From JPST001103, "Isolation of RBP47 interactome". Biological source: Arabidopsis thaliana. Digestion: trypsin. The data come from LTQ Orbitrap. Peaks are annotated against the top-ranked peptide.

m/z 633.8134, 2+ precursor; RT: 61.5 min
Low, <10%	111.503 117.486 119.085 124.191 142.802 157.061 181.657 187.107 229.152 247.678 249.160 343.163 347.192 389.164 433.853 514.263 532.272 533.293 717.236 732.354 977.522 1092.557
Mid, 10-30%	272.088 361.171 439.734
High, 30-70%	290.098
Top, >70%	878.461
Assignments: 347.19 [y3]; 533.29 [y5]; 878.46 [y8]; 439.73 [y8^2+]; 977.52 [y9]; 1092.56 [y10]; 290.10 [b3]; 389.16 [b4]; 157.06 [b2-18]; 272.09 [b3-18]; 361.17 [a4]; 187.11 [int SV]; 532.27 [int PFTSV]
Candidate sequences:
  SSDVPFTSVAEK [90%]
Modifications: none
Monoisotopic mass: 1265.6139 Da
Mass error: -1.3 ppm
Bonds covered: 5 of 11
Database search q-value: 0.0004
Order not shown by the fragments: P5-T7, S8-V9, A10-K12